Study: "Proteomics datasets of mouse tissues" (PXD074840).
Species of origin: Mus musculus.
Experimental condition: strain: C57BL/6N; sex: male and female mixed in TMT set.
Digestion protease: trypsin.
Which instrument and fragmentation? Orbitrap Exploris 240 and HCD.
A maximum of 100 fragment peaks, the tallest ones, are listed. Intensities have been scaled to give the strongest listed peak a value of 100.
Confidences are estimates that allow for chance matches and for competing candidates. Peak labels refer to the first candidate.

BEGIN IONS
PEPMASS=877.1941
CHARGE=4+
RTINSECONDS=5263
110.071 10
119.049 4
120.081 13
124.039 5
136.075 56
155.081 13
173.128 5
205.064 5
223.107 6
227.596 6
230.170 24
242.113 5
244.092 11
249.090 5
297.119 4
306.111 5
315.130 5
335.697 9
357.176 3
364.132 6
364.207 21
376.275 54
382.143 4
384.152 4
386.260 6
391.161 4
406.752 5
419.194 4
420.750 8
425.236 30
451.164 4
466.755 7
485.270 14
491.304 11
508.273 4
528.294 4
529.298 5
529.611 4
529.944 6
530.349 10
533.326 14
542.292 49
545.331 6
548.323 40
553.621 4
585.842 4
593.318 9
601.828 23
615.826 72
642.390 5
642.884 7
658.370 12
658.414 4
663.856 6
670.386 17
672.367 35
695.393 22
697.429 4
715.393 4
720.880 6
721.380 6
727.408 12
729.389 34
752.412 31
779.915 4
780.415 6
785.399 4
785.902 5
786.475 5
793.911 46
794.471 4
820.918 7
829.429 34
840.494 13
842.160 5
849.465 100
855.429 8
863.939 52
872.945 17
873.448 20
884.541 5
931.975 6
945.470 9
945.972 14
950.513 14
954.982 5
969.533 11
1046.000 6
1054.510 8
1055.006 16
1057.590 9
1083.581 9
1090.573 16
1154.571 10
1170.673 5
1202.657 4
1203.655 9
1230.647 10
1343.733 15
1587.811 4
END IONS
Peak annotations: 376.28 is y1 | 491.30 is y2 | 548.32 is y3 | 695.39 is y4 | 752.41 is y5 | 849.47 is y6 | 425.24 is y6(2+) | 950.51 is y7 | 1154.57 is y9 | 386.26 is b2 | 533.33 is b3 | 670.39 is b4 | 335.70 is b4(2+) | 727.41 is b5 | 364.21 is b5(2+) | 840.49 is b6 | 420.75 is b6(2+) | 969.53 is b7 | 485.27 is b7(2+) | 1083.58 is b8 | 542.29 is b8(2+) | 1230.65 is b9 | 615.83 is b9(2+) | 1343.73 is b10 | 672.37 is b10(2+) | 729.39 is b11(2+) | 793.91 is b12(2+) | 829.43 is b13(2+) | 872.95 is b14(2+) | 466.76 is y7-H2O(2+) | 1090.57 is y9-CH4SO | 1203.66 is y10-CH4SO | 663.86 is b10-NH3(2+) | 720.88 is b11-NH3(2+) | 785.40 is b12-NH3(2+) | 820.92 is b13-NH3(2+) | 863.94 is b14-H2O(2+) | 945.47 is b15-H2O(2+) | 1054.51 is b17-H2O(2+) | 1055.01 is b17-NH3(2+) | 642.39 is a4 | 1202.66 is a9 | 155.08 is internal-PG | 205.06 is internal-GM(ox) | 244.09 is internal-EN | 249.09 is internal-M(ox)T | 297.12 is internal-NEA-H2O | 306.11 is internal-GM(ox)T | 315.13 is internal-NEA | 357.18 is internal-IEN | 364.13 is internal-SYM-H2O | 382.14 is internal-SYM | 391.16 is internal-ENF | 419.19 is internal-LGM(ox)T | 110.07 is imm H | 120.08 is imm F | 136.08 is imm Y | 230.17 is cleaved tag | 721.38 is b11-NH3(2+) isotope | 785.90 is b12-NH3(2+) isotope | 873.45 is b14(2+) isotope | 945.97 is b15-H2O(2+) isotope
Proposed sequence: (tmt)-GVFHGIENFINEASYMSILGM(ox)TPGFGDK(tmt)
ID confidence: strong, 95%
Other possibilities: (tmt)-GVFHGIENFINEASYM(ox)SILGMTPGFGDK(tmt) (very weak, 5%)
Modifications: a TMT 6/10/11-plex tag on the N-terminus, oxidation on M21 and a TMT 6/10/11-plex tag on K28
Intensity explained: 83%
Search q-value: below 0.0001
Source protein: Glutamate dehydrogenase 1, mitochondrial (Glud1, P26443)
Order taken from the database: G1-V2, Y15-L19, G20-M21